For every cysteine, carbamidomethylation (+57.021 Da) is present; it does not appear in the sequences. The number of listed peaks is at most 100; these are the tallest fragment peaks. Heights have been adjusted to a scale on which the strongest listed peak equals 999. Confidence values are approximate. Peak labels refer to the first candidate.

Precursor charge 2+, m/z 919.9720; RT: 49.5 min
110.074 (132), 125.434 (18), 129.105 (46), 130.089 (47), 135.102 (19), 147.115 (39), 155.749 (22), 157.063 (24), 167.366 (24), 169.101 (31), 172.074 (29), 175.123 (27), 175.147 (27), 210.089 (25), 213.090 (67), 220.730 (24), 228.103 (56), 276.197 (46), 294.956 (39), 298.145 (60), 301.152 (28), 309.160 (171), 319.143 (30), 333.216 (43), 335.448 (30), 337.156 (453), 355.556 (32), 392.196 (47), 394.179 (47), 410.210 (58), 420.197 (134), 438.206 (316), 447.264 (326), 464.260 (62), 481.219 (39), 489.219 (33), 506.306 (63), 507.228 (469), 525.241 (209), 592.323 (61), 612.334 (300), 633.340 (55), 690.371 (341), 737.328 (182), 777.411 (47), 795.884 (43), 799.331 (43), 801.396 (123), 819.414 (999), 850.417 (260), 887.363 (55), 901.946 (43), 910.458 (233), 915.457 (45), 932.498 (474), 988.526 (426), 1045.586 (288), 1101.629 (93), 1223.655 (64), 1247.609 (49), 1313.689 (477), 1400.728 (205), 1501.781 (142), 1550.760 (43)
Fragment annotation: 1313.689 = y12, 988.526 = y9, 1400.728 = y13, 1501.781 = y14, 110.074 = immonium H, 1101.629 = y10, 464.260 = y4, 592.323 = y5, 130.089 = y1-NH3, 129.105 = y1-H2O, 333.216 = y3, 147.115 = y1
Interpretation: ISHTSPDIPAEVQMSVK
Match probability: 0.99
Mods: none | Chemical formula: C79H131N21O27S | Calculated mass: 1837.9244 Da | Error: +2.7 ppm | Cleavages seen: 9 of 16 | Organism: Homo sapiens | Measured neutral mass: 1837.929 Da | Order not shown by the fragments: I1-H3, P6-D7, P9-V12, S15-V16

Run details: The biological source of the sample is Homo sapiens. The peptides come from proteins digested with trypsin. Peptides were fragmented with HCD.